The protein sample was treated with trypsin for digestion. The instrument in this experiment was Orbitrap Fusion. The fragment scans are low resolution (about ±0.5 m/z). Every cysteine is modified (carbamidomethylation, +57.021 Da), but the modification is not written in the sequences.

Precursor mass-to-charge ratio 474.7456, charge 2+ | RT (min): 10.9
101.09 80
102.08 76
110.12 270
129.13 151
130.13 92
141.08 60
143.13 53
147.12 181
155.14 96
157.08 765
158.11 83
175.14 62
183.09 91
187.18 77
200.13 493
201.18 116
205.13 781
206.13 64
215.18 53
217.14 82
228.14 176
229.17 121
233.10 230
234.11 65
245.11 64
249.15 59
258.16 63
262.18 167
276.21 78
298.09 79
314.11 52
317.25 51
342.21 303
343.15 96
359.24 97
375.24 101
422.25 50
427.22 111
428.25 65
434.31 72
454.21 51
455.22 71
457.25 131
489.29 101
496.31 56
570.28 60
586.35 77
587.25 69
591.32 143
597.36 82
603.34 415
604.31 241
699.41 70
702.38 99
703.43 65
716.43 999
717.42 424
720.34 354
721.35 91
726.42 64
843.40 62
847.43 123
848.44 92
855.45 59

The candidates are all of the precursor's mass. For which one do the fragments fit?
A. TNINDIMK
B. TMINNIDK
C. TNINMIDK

Choose B, TMINNIDK. For the b and y ions, the match counts are 2 for A, 9 for B and 4 for C.

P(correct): 99%
Identified fragments: 716.43 -> y6, 205.13 -> a2, 717.42 -> y6 13C, 603.34 -> y5, 233.10 -> b2, 147.12 -> y1, 262.18 -> y2, 129.13 -> y1-H2O, 847.43 -> y7, 375.24 -> y3, 489.29 -> y4, 586.35 -> y5-NH3, 699.41 -> y6-NH3, 215.18 -> b2-H2O